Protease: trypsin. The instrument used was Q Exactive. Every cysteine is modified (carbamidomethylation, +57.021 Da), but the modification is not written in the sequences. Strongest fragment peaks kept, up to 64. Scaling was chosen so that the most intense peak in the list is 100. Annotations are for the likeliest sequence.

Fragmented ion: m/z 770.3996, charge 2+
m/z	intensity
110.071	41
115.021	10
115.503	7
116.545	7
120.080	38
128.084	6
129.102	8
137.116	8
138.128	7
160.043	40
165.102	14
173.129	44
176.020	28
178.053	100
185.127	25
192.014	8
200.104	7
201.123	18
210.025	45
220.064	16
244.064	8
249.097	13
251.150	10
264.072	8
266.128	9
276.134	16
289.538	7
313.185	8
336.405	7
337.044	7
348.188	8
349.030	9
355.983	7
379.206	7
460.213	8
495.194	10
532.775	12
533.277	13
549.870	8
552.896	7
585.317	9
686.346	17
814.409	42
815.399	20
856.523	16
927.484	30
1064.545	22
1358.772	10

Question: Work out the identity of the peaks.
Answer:
  185.127 y1 +R(+10)
  313.185 y2 +Q
  686.346 y6
  814.409 y7 +Q
  927.484 y8 +I
  1064.545 y9 +H
  532.775 y9++
  201.123 b2 +SI
  348.188 b3 +F
  173.129 a2
  379.206 internal-QHI
  110.071 imm(H)
  120.080 imm(F)
  533.277 y9++ iso1

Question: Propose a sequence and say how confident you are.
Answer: SIFQHIQSAQSQR(+10)
Estimated confidence: secure

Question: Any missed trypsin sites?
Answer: There are none.

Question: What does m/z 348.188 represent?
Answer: It is b3 at m/z 348.188: the first 3 residues (SIF), charge 1+.

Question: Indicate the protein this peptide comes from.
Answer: Thyroid hormone receptor-associated protein 3 (THRAP3, Q9Y2W1), residues 609 to 621.